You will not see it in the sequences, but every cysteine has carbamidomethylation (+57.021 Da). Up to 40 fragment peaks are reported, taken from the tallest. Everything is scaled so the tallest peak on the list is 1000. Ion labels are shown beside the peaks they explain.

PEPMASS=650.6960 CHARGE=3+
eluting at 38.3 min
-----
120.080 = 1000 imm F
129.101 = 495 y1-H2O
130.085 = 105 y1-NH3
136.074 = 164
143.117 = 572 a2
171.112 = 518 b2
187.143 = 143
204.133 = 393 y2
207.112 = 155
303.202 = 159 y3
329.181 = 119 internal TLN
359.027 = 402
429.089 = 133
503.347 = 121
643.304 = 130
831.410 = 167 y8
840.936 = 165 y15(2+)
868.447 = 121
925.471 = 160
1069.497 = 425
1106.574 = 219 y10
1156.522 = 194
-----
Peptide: GLVTLNFVFKDEGQVVGK
Match probability: 90%
Molecular formula: C90H144N22O26; Mass error: +2.0 ppm; From protein: DUF3581 domain-containing protein (VC_1201, Q9KSQ5); Taxon: Vibrio cholerae; Precursor neutral mass: 1949.066 Da; Residues the ladder does not order: G1-L2, T4-V8, F9-K10, D11-V15, G17-K18

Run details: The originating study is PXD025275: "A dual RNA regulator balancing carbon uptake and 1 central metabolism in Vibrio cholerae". The origin of the sample is Vibrio cholerae O1 biovar El Tor str. N16961. Recorded for this sample: material: cell lysate immunoprecipitate; genotype: wild type with SPA-tagged vcdP over-expression plasmid; treatment: anti-FLAG pull-down; medium: LB; time: mid-log phase. Digestion protease: trypsin. Fragmentation by HCD; spectra measured on Q Exactive Plus.